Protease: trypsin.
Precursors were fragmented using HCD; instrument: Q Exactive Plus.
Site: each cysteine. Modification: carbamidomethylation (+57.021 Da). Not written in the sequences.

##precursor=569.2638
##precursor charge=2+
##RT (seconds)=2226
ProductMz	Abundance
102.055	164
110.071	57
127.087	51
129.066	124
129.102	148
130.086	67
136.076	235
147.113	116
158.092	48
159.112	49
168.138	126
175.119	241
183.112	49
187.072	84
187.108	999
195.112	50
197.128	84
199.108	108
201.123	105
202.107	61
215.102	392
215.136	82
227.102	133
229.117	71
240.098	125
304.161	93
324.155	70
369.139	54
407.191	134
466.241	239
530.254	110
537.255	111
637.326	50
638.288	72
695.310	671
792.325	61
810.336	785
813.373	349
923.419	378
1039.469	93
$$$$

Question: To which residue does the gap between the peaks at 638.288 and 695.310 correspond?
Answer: The difference is 57.022, which corresponds to glycine (G), residue mass 57.021.

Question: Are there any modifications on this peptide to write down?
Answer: Modifications to report: none.

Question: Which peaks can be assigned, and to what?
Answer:
  187.11 a2
  810.34 y7
  695.31 y6
  215.10 b2
  923.42 y8
  175.12 y1
  466.24 y3
  136.08 imm. Y
  201.12 internal ID-CO
  638.29 y5
  229.12 internal ID
  792.33 y7-H2O
  158.09 y1-NH3

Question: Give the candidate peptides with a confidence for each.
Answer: DVIDGGDQYR - near certain, 99%